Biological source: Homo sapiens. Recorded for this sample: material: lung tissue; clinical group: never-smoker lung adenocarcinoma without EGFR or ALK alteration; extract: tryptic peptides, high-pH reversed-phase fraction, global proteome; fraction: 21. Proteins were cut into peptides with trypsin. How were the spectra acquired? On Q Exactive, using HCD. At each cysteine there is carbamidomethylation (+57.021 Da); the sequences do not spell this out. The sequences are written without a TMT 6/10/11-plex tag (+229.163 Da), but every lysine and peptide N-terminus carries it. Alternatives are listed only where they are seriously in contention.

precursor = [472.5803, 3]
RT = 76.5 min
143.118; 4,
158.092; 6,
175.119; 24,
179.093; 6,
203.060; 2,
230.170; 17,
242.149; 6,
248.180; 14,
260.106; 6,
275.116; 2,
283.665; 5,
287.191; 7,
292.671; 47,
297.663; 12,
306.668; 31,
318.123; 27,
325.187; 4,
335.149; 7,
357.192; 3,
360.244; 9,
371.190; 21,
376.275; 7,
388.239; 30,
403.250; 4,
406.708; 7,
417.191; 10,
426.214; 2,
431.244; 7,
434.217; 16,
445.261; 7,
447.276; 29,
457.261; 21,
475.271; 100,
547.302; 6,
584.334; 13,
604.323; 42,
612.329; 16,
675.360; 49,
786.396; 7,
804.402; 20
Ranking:
  GTSHEAGIVCR: very strong, 99%
PTMs: only the fixed ones; Error: +0.1 ppm; Share of listed intensity explained: 83%; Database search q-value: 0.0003; Source protein: Cholesteryl ester transfer protein (CETP, P11597); Location: 21-31; Neutral mass: 1414.719 Da; Order not fixed by the main ion series: none
Ions assigned: 475.271 = b3, 675.360 = y6, 604.323 = y5, 306.668 = b4(2+), 388.239 = b2, 447.276 = a3, 318.123 = y2-NH3, 175.119 = y1, 371.190 = b5(2+), 457.261 = b3-H2O, 804.402 = y7, 230.170 = intact tag, 612.329 = b4, 434.217 = y3, 584.334 = a4, 297.663 = b4-H2O(2+), 417.191 = y3-NH3, 360.244 = a2, 406.708 = b6(2+), 335.149 = y2, 287.191 = b1, 786.396 = y7-H2O, 547.302 = y4, 158.092 = y1-NH3, 242.149 = int(AGI), 260.106 = int(VC), 426.214 = b7-H2O(2+)